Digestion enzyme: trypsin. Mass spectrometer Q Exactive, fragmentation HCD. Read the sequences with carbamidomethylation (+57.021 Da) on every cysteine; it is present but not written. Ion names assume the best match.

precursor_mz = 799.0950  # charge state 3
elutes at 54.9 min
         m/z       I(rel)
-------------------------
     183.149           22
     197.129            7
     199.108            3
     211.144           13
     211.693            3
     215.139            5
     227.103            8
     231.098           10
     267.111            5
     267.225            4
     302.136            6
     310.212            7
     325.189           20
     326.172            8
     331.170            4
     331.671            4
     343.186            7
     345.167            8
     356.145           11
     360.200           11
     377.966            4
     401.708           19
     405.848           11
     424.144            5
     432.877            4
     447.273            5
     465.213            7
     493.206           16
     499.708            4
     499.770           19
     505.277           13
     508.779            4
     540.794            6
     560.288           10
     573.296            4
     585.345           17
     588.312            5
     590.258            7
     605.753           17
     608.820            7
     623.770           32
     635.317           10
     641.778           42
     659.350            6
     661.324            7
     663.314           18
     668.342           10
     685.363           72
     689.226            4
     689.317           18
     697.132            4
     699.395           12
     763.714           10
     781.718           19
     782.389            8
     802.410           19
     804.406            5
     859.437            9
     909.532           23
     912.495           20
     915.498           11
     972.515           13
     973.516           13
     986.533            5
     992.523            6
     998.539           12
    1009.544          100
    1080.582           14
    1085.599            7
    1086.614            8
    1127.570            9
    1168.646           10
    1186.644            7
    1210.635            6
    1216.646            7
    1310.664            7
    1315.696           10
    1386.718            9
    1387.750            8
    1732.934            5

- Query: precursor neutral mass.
  Taking the proton mass 1.00728 off the m/z and then multiplying by 3 gives 2394.263 Da.

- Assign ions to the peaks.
  y8 (1009.544); y5 (685.363); internal PLN (325.189); y7 (912.495); b6 (663.314); internal PEEH (493.206); y9 (1080.582); b9 M+1 (973.516); y8++ (505.277); b9 (972.515); y3 (360.200); internal PEE (356.145); b11-H2O (1168.646); y5-NH3 (668.342); b12 (1315.696); a6 (635.317); b13 (1386.718); b8 (859.437); y6-NH3 (782.389); b10 (1085.599); internal PVL (310.212); b11 (1186.644); y11 (1310.664); internal PEEHP (590.258); y5++ (343.186); internal TEA (302.136); y8-NH3 (992.523); y9++ (540.794); internal HPVL (447.273); y4 (588.312)

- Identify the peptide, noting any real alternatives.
  VAPEEHPVLLTEAPLNPK[Succinyl]ANR
How sure: 90%

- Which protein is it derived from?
  Actin, cytoplasmic 2 (ACTG1, P63261), residues 96 to 116 (not unique: other genes encoding it, 1).

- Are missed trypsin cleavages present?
  No, none.